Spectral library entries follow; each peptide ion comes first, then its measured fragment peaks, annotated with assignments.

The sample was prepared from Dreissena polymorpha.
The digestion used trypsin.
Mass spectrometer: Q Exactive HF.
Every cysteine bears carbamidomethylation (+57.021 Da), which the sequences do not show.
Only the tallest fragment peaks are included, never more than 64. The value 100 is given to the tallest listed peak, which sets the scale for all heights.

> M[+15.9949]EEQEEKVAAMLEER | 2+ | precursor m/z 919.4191
129.102 77
130.086 8
158.093 7 y1-NH3
175.119 54 y1
181.099 7
195.113 7
199.071 10
211.143 9
212.915 35
212.940 12
213.087 9 b2-CH4SO
216.097 10
216.134 11
217.081 8
240.097 12 int(EQ-H2O)
258.107 12 int(EQ)
277.084 29 b2
304.161 40 y2
369.137 10
406.075 8
406.128 39 b3
433.204 11 y3
459.172 8
511.323 37
546.285 14 y4
646.214 8
677.329 24 y5
708.338 9 y12-NH3^2+
748.363 35 y6
819.402 100 y7
821.397 14
878.414 8
878.894 8
887.421 85 prec-CH4SO^2+
888.413 27
897.988 12
911.402 9
955.439 9 b8-CH4SO
1046.559 55 y9
1062.556 27
1175.601 45 y10
1182.519 8
1304.645 44 y11
1306.637 9
1432.691 26 y12
Chance of being right: 0.99

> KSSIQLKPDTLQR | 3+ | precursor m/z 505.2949
110.072 27
120.081 19
127.086 9
129.102 100
130.086 9
131.081 10
136.076 15
147.113 11
157.133 3
158.092 3 y1-NH3
159.076 4
167.055 5
173.128 9
175.090 3
175.119 26 y1
197.128 4
203.068 4
223.157 3
240.134 3
242.150 5
242.185 3
251.150 4
258.144 4
286.143 3 b3-NH3
299.062 3
301.057 5
304.974 3
361.203 3
365.196 5 y6^2+
371.223 3
400.983 5
417.032 3
418.996 30
441.186 3
466.243 4
517.311 22 y4
527.281 5 b5-NH3
632.331 5 y5
693.391 3 y12^2+
729.389 48 y6
735.337 4
779.401 4
850.447 4
857.479 6 y7
970.567 4 y8
Chance of being right: 0.99

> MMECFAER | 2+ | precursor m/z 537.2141
84.045 9 imm(E-H2O)
84.081 55
86.097 58
86.103 2
88.040 2
101.071 6
102.055 6 imm(E)
104.053 23 imm(M)
110.071 28
120.081 38 imm(F)
120.091 2
127.086 9
129.102 100
130.086 12
136.076 30
142.069 3
145.097 3
147.113 14
157.097 10
157.134 3
158.093 3 y1-NH3
167.055 3
171.113 4
171.151 2
173.092 9
173.128 23
175.119 24 y1
177.102 3
181.097 5
185.129 3
187.090 17
187.143 4
197.128 5
201.087 2
201.124 11
213.087 5
215.139 8
231.097 6
235.093 8 a2
235.118 2
246.181 2
253.092 2
256.129 2
272.072 2
299.061 12
300.062 14
310.174 8
388.228 7
416.036 7
460.288 2
463.232 2
501.318 2
522.265 6 y4
585.245 2
629.294 2
636.384 2
643.340 6
644.352 6
682.293 8 y5
772.460 6
811.340 13 y6
836.498 2
873.504 10
942.384 5 y7
Chance of being right: 0.99

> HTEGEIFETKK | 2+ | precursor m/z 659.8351
110.072 86 imm(H)
115.050 4
120.080 5 imm(F)
127.087 6
129.102 100 y1-H2O
130.086 13 y1-NH3
132.076 20
136.076 12
147.112 18 y1
166.097 6
175.119 22
195.088 4
230.149 8 int(TK)
239.114 28 b2
243.107 4
251.149 5
275.207 6 y2
304.976 4
373.210 4
376.253 11 y3
402.237 5
432.253 4
445.319 4
544.316 5
554.217 5 b5
650.827 15 prec-H2O^2+
667.303 8 b6
673.363 6
788.384 12
866.905 6
867.438 8
951.517 4 y8
1080.549 7 y9
1181.601 15 y10
Chance of being right: 0.99

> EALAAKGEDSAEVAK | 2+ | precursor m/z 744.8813
115.087 5
129.102 100 y1-H2O
130.086 30 y1-NH3
147.113 41 y1
155.081 6
173.093 25 a2
175.120 15
183.076 13 b2-H2O
185.129 15 int(AL)
200.140 32 y2-H2O
201.087 88 b2
214.756 6
216.098 7
218.150 72 y2
224.259 4
227.102 5
256.165 13 int(ALA)
268.165 7
271.175 5 int(AAK)
272.125 13
296.160 32 b3-H2O
314.171 39 b3
317.219 28 y3
340.188 6
343.161 16
367.198 16 b4-H2O
385.207 22 b4
428.247 5 y4-H2O
446.261 5 y4
456.246 6 b5
517.267 7 y10^2+
552.782 8 y11^2+
588.291 5
588.799 8
604.330 18 y6
644.838 16 y13^2+
659.305 7
701.382 16
702.459 6
717.306 14
735.879 13 prec-H2O^2+
788.346 14
816.374 7
848.410 5 y8
859.392 4
867.427 6 b9-H2O
887.408 17 y9-H2O
905.422 77 y9
972.456 7 b10
1033.521 44 y10
1104.560 28 y11
1172.542 17 b12
1175.592 22 y12
Chance of being right: 0.99